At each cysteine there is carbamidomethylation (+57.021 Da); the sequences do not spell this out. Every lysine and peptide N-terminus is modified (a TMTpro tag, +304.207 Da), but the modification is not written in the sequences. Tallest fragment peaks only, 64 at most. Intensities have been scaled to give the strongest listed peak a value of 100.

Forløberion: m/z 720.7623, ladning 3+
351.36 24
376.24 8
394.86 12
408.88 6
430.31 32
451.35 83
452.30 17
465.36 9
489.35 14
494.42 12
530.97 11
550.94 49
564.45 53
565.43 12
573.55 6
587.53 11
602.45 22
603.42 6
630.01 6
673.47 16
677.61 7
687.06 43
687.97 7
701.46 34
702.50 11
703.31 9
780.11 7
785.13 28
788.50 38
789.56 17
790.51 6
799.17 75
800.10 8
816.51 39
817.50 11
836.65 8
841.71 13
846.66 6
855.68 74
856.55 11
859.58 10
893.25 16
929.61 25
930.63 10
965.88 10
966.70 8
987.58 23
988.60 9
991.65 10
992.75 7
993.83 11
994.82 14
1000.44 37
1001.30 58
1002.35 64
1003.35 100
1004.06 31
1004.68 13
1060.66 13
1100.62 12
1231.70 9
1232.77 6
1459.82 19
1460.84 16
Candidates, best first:
1) ALLADAQLMLDHLK (99%)
Modifications: only the fixed ones
Elemental formula: C85[13C]14H168N20[15N]4O26S
Bonds covered: 13 of 13
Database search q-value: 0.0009
Protein match: Unconventional myosin-XVIIIa (MYO18A, Q92614)
Residues: 1663-1676
Order not shown by the fragments: none
Peak annotations: 351.36 (y(3)^2); 376.24 (b(1)); 394.86 (b(5)^2); 408.88 (y(4)^2); 430.31 (b(6)^2); 451.35 (y(1)); 452.30 (y(1) M+1); 465.36 (y(5)^2); 489.35 (b(2)); 494.42 (b(7)^2); 530.97 (y(6)^2); 550.94 (b(8)^2); 564.45 (y(2)); 565.43 (y(2) M+1); 587.53 (y(7)^2); 602.45 (b(3)); 603.42 (b(3) M+1); 673.47 (b(4)); 687.06 (y(9)^2); 701.46 (y(3)); 702.50 (y(3) M+1); 780.11 (y(11)^2); 788.50 (b(5)); 789.56 (b(5) M+1); 799.17 (b(12)^2); 816.51 (y(4)); 817.50 (y(4) M+1); 836.65 (y(12)^2); 846.66 (b(13)-18^2); 855.68 (b(13)^2); 859.58 (b(6)); 893.25 (y(13)^2); 929.61 (y(5)); 930.63 (y(5) M+1); 987.58 (b(7)); 988.60 (b(7) M+1); 1060.66 (y(6)); 1100.62 (b(8)); 1231.70 (b(9)); 1232.77 (b(9) M+1); 1459.82 (b(11)); 1460.84 (b(11) M+1)

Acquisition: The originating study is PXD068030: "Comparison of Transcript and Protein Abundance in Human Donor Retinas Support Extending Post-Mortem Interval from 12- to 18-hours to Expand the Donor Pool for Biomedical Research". The sample was obtained from Homo sapiens. Sample details: material: retina (macular punch inferior to fovea); mixed in multiplex: post-mortem interval 12 h and 18 h, 7 donors; fraction: high pH fraction 33% acetonitrile. The peptides come from proteins digested with trypsin. MS instrument: Orbitrap Eclipse | fragmentation: CID. Fragment tolerance: 0.5 m/z.